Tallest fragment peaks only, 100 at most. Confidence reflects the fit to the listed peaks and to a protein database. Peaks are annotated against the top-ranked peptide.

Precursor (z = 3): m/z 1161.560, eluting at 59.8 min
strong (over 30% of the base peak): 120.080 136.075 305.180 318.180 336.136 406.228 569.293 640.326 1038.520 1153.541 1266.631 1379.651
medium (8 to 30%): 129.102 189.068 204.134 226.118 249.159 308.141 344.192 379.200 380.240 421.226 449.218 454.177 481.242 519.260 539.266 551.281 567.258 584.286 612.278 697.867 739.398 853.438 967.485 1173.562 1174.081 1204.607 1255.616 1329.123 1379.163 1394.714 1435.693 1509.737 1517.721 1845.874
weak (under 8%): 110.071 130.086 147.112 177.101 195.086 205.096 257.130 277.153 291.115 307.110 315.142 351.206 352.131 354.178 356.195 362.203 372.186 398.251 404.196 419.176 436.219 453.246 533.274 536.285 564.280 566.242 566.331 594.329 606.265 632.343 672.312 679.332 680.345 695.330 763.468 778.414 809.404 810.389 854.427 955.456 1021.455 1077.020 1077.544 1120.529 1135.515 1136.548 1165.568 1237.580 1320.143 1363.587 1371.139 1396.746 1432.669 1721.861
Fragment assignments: 147.112: y1 +K, 204.134: y2 +G, 305.180: y3 +T, 406.228: y4 +T, 569.293: y5 +Y, 640.326: y6 +A, 739.398: y7 +V, 853.438: y8 +N, 967.485: y9 +N, 1038.520: y10 +A, 1153.541: y11 +D, 1266.631: y12 +I, 1394.714: y13 +K, 697.867: y13 2+, 1509.737: y14 +D, 1077.020: y19 2+, 1174.081: y21 2+ +GH, 1255.616: y22 2+ +Y, 1329.123: y23 2+ +F, 1379.651: y24 2+ +T, 1517.721: y26 2+ +YL, 189.068: b2 +MG, 336.136: b3 +F, 449.218: b4 +L, 612.278: b5 +Y, 1136.548: b9, 1845.874: b15, 1165.568: b19 2+, 129.102: y1-H2O, 130.086: y1-NH3, 551.281: y5-H2O, 810.389: y15-H2O 2+, 1320.143: y23-H2O 2+, 1371.139: y24-NH3 2+, 955.456: b8-H2O, 308.141: a3, 421.226: a4, 584.286: a5, 177.101: int GF-CO, 195.086: int GH, 205.096: int GF, 249.159: int LY-CO, 277.153: int LY, 318.180: int GFL, 362.203: int LTF, 372.186: int QDK, 481.242: int GFLY, 110.071: imm. H, 120.080: imm. F, 136.075: imm. Y
Proposed sequence: MGFLYLTFYGHTWQ(deam)VQDKIDANNVAYTTGK (prob. 75%); alternatively MGFLYLTFYGHTWQVQ(deam)DKIDANNVAYTTGK (prob. 20%)
The fragments leave the site open.
From protein: Gamma-butyrobetaine dioxygenase (BBOX1, O75936)

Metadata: Sample species: Homo sapiens. Cleavage enzyme: trypsin. The fragments were produced by HCD.